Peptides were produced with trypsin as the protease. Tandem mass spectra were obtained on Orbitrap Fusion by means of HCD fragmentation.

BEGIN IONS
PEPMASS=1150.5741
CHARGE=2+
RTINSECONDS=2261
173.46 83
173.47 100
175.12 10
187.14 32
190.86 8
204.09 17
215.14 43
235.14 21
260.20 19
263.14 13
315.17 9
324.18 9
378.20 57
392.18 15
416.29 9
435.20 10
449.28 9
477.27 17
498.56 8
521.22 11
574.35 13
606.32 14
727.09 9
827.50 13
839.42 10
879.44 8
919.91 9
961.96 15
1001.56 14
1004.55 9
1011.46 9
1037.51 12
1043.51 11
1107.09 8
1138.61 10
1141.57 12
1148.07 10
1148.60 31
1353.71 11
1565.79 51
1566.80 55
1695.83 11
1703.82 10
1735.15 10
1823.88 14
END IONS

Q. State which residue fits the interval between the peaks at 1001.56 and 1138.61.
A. Here the gap is 137.05, a match for histidine (H) with its residue mass of 137.06.

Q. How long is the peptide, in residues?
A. Residues: 23.

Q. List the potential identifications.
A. TIYVEEPDSAGHSSGPVSAGVIK (0.99)

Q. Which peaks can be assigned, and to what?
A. 378.20 = b3, 1566.80 = y17 isotope, 1565.79 = y17, 215.14 = b2, 187.14 = a2, 235.14 = int YV-CO, 260.20 = y2, 477.27 = b4, 392.18 = int YVE, 1001.56 = y11, 606.32 = b5, 1823.88 = y19, 263.14 = int YV, 574.35 = y6, 827.50 = y9, 1141.57 = precursor-H2O++, 1353.71 = y15, 1043.51 = y21++, 521.22 = int YVEE, 1138.61 = y12, 449.28 = a4, 315.17 = int VSAG, 416.29 = y4

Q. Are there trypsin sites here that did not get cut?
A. No missed sites.

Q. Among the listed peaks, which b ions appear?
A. b2, b3, b4 and b5.

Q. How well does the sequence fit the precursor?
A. Taking 1150.5739 as the calculated m/z, the error equals +0.2 ppm.